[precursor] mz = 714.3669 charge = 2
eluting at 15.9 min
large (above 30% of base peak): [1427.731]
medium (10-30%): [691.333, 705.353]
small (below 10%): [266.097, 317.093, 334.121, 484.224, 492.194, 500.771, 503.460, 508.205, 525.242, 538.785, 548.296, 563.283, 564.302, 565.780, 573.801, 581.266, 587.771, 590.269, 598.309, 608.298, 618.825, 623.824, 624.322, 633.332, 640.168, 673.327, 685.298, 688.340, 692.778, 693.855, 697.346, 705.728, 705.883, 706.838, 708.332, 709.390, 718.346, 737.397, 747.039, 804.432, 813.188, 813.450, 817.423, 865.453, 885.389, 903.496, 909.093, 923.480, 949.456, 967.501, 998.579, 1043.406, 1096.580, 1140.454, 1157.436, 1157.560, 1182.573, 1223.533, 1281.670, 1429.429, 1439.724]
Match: (+26)-QQNQVLQTKWE
Probability: 0.40
Not ruled out: anything else (0.60)
Precursor neutral mass: 1426.719 Da
Fragment matches:
b4 525.242
y4 563.283
y9-H2O++ 564.302
y5-H2O 673.327
b6 737.397
y6 804.432
b7 865.453
y7 903.496
precursor 1427.731

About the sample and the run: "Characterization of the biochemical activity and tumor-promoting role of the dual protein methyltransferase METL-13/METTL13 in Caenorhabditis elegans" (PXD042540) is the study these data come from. The biological source of the sample is Caenorhabditis elegans. Proteolytic enzyme: Glu-C.